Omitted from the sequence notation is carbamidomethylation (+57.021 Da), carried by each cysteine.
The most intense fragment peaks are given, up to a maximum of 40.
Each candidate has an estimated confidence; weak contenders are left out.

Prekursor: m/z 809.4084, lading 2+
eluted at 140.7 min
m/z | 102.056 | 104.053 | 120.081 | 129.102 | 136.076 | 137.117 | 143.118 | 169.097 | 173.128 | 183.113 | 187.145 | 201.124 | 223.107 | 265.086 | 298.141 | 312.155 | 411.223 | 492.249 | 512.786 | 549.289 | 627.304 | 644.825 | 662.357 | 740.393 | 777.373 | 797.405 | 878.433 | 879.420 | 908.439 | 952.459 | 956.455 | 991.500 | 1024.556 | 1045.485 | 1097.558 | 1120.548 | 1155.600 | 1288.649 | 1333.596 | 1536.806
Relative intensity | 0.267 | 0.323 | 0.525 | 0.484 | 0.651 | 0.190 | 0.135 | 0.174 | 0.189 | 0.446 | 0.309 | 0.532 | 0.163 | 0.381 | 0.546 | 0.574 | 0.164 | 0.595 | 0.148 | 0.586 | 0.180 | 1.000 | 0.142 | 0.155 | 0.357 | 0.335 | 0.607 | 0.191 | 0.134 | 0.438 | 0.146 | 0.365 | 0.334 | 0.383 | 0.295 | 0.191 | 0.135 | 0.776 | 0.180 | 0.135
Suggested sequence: LSEPAELTDAVKVMD
Assignment confidence: very high
Also possible: n/a
Formula: C69H116N16O26S; Precursor error: +3.4 ppm; Bond coverage: 9 of 14; Organism: Homo sapiens
Explained peaks: 102.06 Imm-E; 104.05 Imm-M; 169.10 internal-PA; 173.13 a2; 183.11 b2-H2O; 201.12 b2; 265.09 y2; 298.14 internal-EPA; 312.16 b3-H2O; 411.22 internal-PAEL; 492.25 y4; 627.30 b6; 644.83 y12++; 662.36 y6; 740.39 b7; 777.37 y7; 878.43 y8; 956.46 b9; 991.50 y9; 1120.55 y10; 1288.65 y12

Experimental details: The material is from Homo sapiens. Sample conditions: material: FFPE prostate tissue; extract: whole cell protein extract; method: super-SILAC spike-in, SAX fractionation, Q Exactive. MS2 fragmentation method: HCD.